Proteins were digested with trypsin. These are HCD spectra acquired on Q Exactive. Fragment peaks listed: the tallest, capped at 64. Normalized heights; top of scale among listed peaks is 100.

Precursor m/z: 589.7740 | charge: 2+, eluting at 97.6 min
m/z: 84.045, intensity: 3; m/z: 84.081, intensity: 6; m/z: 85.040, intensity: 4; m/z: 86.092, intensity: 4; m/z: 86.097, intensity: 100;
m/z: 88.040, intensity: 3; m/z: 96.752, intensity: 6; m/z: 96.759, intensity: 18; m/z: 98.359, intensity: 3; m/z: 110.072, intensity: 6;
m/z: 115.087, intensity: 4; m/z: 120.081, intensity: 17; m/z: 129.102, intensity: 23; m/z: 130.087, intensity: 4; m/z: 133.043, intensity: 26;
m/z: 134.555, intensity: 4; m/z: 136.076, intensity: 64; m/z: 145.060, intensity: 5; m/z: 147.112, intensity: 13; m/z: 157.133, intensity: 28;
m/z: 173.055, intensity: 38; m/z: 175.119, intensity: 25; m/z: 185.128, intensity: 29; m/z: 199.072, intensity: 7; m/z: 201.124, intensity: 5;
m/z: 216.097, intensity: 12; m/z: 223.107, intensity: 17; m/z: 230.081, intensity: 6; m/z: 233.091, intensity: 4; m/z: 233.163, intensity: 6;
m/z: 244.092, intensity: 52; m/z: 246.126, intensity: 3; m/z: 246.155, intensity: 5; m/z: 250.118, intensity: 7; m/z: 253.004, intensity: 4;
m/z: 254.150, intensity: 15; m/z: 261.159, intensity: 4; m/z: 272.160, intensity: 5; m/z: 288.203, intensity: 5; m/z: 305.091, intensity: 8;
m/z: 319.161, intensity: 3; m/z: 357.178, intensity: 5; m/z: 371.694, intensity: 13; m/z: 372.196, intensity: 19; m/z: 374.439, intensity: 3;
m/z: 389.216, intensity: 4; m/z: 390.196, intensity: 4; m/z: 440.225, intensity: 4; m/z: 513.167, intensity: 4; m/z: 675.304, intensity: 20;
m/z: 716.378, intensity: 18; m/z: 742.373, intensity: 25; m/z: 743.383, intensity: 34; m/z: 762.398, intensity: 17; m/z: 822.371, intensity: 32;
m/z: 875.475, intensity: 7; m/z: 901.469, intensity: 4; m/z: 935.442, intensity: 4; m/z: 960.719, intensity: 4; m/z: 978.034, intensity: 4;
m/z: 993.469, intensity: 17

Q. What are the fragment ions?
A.
84.081 → immonium K-NH3
86.097 → immonium L/I
88.040 → a1
120.081 → immonium F
129.102 → y1-H2O
130.087 → y1-NH3
145.060 → a2
147.112 → y1
173.055 → b2
216.097 → a3
244.092 → b3
319.161 → y3
357.178 → b4
389.216 → int(GALF)
390.196 → y4
675.304 → b7
822.371 → y8

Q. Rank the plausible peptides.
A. DGALFNGNAGDK - secure